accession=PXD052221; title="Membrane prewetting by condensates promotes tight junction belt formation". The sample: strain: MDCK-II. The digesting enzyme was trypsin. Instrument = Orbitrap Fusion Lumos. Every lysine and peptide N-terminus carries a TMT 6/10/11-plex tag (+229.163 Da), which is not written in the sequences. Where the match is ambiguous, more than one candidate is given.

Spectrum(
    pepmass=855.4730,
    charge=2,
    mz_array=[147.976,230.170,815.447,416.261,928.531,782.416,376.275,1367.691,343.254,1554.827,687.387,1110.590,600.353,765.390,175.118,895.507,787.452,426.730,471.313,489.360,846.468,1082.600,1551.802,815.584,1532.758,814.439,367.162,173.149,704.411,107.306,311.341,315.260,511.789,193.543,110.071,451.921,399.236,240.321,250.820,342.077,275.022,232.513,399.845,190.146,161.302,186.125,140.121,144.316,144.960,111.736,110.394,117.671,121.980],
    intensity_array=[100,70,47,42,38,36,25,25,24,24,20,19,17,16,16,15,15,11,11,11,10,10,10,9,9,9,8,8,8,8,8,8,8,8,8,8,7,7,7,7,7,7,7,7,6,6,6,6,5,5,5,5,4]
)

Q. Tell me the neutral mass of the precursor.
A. 1708.931 Da, which is the difference m/z − 1.00728 multiplied by 2.

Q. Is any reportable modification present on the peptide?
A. No reportable modification.

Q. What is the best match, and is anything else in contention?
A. LQESQLPGPDQLR
Certainty: confident
Alternative assignments: n/a

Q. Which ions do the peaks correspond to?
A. y(1)+ = 175.118, whole tag = 230.170, a(1)+ = 315.260, b(1)+ = 343.254, internal-PGPD = 367.162, y(3)-NH3+ = 399.236, y(3)+ = 416.261, b(2)+ = 471.313, b(3)+ = 600.353, b(4)+ = 687.387, y(7)-NH3+ = 765.390, y(7)+ = 782.416, a(5)+ = 787.452, b(5)+ = 815.447, parent-H2O++ = 846.468, y(8)+ = 895.507, b(6)+ = 928.531, b(8)+ = 1082.600, y(10)+ = 1110.590, y(12)+ = 1367.691

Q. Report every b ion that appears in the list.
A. b1, b2, b3, b4, b5, b6 and b8.

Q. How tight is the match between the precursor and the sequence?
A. Taking 855.4728 as the calculated m/z, the error equals +0.2 ppm.